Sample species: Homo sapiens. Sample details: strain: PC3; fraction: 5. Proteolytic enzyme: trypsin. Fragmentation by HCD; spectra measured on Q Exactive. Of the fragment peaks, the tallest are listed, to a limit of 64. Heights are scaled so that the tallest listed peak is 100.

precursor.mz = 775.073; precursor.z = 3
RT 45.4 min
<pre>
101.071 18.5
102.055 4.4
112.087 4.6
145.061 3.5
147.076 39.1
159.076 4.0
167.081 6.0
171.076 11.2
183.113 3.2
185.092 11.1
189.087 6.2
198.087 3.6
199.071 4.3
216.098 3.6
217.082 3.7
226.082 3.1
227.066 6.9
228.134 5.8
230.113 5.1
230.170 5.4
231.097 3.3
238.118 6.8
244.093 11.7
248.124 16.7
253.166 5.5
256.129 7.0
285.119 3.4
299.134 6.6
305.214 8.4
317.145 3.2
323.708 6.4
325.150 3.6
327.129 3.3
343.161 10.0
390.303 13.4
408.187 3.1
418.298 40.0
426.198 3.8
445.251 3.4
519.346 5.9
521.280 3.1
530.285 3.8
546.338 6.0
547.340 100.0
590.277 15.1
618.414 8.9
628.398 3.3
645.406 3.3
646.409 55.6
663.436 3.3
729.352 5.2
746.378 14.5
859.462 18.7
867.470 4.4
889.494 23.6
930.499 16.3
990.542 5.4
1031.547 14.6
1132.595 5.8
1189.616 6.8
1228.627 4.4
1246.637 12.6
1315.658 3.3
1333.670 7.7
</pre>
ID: [TMTpro]-IEVQDTSGGTTALRPSASTQ - 0.99
PTMs: a TMTpro tag on the N-terminus
Monoisotopic mass: 2322.1988 Da
Matched intensity: 88%
From protein: DNA damage-binding protein 1 (DDB1, Q16531)
Taxon: Homo sapiens
Precursor neutral mass: 2322.197 Da
Ion assignments: b2+ at 547.340, b3+ at 646.409, b1+ at 418.298, y1+ at 147.076, b5+ at 889.494, y8+ at 859.462, Imm-Q at 101.071, y2+ at 248.124, y9+ at 930.499, y6+ at 590.277, y10+ at 1031.547, y7+ at 746.378, a1+ at 390.303, y13+ at 1246.637, QD internal at 244.093, TS-H2O internal at 171.076, PS internal at 185.092, VQD internal at 343.161, a3+ at 618.414, tag ion at 305.214, y14+ at 1333.670, PSA internal at 256.129, y12+ at 1189.616, PSA-H2O internal at 238.118, TS internal at 189.087, PS-H2O internal at 167.081, a2+ at 519.346, y11+ at 1132.595, VQ internal at 228.134, b6+ at 990.542, y7-NH3+ at 729.352, y2-H2O+ at 230.113, Imm-R-NH3 at 112.087, Imm-E at 102.055, b14++ at 867.470, y13-H2O+ at 1228.627, DT-H2O internal at 199.071, GT internal at 159.076, DT internal at 217.082, GGT internal at 216.098, GGT-H2O internal at 198.087, SG internal at 145.061, y14-H2O+ at 1315.658, y2-NH3+ at 231.097, b3-H2O+ at 628.398, y3-H2O+ at 317.145